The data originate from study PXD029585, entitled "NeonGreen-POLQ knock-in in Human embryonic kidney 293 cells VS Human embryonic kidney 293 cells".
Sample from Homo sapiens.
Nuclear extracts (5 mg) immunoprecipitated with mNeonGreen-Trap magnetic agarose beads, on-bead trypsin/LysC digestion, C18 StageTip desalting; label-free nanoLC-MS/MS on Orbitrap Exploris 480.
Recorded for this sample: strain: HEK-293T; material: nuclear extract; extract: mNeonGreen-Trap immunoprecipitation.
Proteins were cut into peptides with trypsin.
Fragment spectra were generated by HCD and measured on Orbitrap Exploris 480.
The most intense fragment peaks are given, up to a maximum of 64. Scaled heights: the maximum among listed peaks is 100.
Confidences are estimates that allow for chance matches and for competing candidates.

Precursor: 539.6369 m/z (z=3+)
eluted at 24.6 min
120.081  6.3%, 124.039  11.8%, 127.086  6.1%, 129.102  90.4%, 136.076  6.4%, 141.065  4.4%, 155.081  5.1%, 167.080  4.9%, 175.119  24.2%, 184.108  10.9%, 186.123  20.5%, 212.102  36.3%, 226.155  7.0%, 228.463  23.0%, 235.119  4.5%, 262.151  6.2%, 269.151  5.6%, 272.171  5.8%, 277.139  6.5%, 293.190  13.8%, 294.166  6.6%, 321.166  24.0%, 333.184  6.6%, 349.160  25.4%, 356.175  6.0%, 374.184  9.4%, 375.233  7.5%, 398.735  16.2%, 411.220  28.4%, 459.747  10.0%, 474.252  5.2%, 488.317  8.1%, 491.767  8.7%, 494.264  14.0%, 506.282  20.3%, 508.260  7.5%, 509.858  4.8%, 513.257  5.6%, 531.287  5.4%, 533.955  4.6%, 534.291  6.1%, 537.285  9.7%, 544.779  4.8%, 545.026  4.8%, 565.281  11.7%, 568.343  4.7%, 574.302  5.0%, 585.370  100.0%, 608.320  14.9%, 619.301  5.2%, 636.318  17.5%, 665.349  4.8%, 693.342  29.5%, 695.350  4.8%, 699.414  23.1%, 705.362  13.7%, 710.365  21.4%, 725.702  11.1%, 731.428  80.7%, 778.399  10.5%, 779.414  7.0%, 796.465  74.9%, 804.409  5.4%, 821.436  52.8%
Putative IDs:
  HRDGVAGKPNPLLSR (0.99)
Modified residues: none
Precursor error: -1.1 ppm
Intensity explained: 54%
From protein: Zinc finger protein 385A (ZNF385A, Q96PM9)
Species: Homo sapiens
Residues the ladder does not order: H1-R2, D3-V5
Labelled peaks:
120.081  6.3% = n/a, 124.039  11.8% = n/a, 127.086  6.1% = n/a, 129.102  90.4% = n/a, 136.076  6.4% = n/a, 141.065  4.4% = n/a, 155.081  5.1% = n/a, 167.080  4.9% = n/a, 175.119  24.2% = y1, 184.108  10.9% = internal PN-CO, 186.123  20.5% = internal GK, 212.102  36.3% = internal PN, 226.155  7.0% = internal KP, 228.463  23.0% = n/a, 235.119  4.5% = n/a, 262.151  6.2% = y2, 269.151  5.6% = n/a, 272.171  5.8% = n/a, 277.139  6.5% = b2-NH3, 293.190  13.8% = y5^2, 294.166  6.6% = b2, 321.166  24.0% = n/a, 333.184  6.6% = n/a, 349.160  25.4% = n/a, 356.175  6.0% = n/a, 374.184  9.4% = n/a, 375.233  7.5% = y3, 398.735  16.2% = y7^2, 411.220  28.4% = b8^2, 459.747  10.0% = b9^2, 474.252  5.2% = n/a, 488.317  8.1% = y4, 491.767  8.7% = n/a, 494.264  14.0% = n/a, 506.282  20.3% = n/a, 508.260  7.5% = b10-NH3^2, 509.858  4.8% = n/a, 513.257  5.6% = n/a, 531.287  5.4% = n/a, 533.955  4.6% = p-NH3^3, 534.291  6.1% = p-NH3^3 iso1, 537.285  9.7% = a5, 544.779  4.8% = n/a, 545.026  4.8% = n/a, 565.281  11.7% = b5, 568.343  4.7% = y5-NH3, 574.302  5.0% = n/a, 585.370  100.0% = y5, 608.320  14.9% = a6, 619.301  5.2% = n/a, 636.318  17.5% = b6, 665.349  4.8% = a7, 693.342  29.5% = b7, 695.350  4.8% = n/a, 699.414  23.1% = y6, 705.362  13.7% = n/a, 710.365  21.4% = n/a, 725.702  11.1% = n/a, 731.428  80.7% = n/a, 778.399  10.5% = n/a, 779.414  7.0% = n/a, 796.465  74.9% = y7, 804.409  5.4% = b8-NH3, 821.436  52.8% = b8